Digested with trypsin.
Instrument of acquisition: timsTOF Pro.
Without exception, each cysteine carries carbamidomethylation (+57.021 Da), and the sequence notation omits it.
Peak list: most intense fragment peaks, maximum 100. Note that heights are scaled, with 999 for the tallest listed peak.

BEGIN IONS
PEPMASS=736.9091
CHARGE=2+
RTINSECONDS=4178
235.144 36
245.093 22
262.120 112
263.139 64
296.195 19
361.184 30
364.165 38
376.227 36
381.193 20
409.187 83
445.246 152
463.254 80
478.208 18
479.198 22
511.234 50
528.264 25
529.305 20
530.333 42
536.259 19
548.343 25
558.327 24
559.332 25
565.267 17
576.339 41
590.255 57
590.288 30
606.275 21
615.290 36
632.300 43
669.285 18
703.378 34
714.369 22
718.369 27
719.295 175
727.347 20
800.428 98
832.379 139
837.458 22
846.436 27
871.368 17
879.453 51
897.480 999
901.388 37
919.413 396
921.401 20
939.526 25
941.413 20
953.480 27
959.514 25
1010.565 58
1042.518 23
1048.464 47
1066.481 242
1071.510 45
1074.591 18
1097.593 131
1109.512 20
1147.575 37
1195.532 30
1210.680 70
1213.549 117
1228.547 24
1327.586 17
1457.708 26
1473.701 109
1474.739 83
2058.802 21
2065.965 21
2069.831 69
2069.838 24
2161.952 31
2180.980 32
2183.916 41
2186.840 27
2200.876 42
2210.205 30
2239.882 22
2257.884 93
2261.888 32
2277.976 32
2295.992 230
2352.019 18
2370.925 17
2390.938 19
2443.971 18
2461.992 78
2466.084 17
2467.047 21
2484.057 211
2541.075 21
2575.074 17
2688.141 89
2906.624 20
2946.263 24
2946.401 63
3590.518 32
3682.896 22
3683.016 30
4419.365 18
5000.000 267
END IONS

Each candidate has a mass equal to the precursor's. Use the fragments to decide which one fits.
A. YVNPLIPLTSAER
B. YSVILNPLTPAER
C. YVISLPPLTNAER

Best fit: C
Matched b and y ions stand at 2 for A, 4 for B and 11 for C.

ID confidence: secure
Assigned peaks: a(2) = 235.14 | b(2) = 263.14 | b(3) = 376.23 | b(4)-H2O = 445.25 | b(4) = 463.25 | a(5) = 548.34 | b(5)-H2O = 558.33 | b(5) = 576.34 | y(5) = 590.29 | y(6) = 703.38 | y(7) = 800.43 | y(8) = 897.48 | y(9) = 1010.57 | y(10) = 1097.59 | y(11) = 1210.68